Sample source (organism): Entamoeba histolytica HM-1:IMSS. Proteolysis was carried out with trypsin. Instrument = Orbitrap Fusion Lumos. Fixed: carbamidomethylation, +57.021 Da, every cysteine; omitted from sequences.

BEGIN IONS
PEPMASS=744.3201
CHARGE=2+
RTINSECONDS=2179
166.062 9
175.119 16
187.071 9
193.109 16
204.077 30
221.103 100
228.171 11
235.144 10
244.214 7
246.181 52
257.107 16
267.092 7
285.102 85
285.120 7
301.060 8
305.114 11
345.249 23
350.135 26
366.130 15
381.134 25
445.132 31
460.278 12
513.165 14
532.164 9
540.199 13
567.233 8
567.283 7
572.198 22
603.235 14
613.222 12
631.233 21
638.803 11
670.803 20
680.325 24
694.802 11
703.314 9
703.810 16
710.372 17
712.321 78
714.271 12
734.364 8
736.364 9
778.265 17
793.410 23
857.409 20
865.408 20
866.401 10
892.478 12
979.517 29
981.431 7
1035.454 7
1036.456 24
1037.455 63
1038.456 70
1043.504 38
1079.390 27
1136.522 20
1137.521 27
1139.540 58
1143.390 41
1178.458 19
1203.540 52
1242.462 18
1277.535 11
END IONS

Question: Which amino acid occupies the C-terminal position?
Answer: Lysine, symbol K.

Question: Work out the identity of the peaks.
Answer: 246.181 y2 +VK, 345.249 y3 +V, 460.278 y4 +D, 710.372 y6 +SY, 857.409 y7 +M(ox), 1043.504 y9 +SV, 1203.540 y10 +C, 670.803 y11(2+) +H, 285.102 b2 +M(ox)H, 445.132 b3 +C, 532.164 b4 +S, 631.233 b5 +V, 778.265 b6 +M(ox), 1143.390 b9 +SYD, 572.198 b9(2+), 1242.462 b10 +V, 228.171 y2-H2O, 793.410 y7-CH4SO, 892.478 y8-CH4SO, 1139.540 y10-CH4SO, 638.803 y11-CH4SO(2+), 221.103 b2-CH4SO, 267.092 b2-H2O, 381.134 b3-CH4SO, 567.233 b5-CH4SO, 613.222 b5-H2O, 714.271 b6-CH4SO, 1079.390 b9-CH4SO, 1178.458 b10-CH4SO, 1277.535 b11-CH4SO, 257.107 a2, 603.235 a5, 712.321 parent-CH4SO(2+), 366.130 internal-SYD, 513.165 internal-M(ox)SYD

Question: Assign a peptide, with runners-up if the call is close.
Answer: M(ox)HCSVM(ox)SYDVVK
Conf.: 0.99

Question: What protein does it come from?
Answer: Nitrogen fixation protein NifU (EHI_049620, A0A8U0WQ51), residues 129 to 140.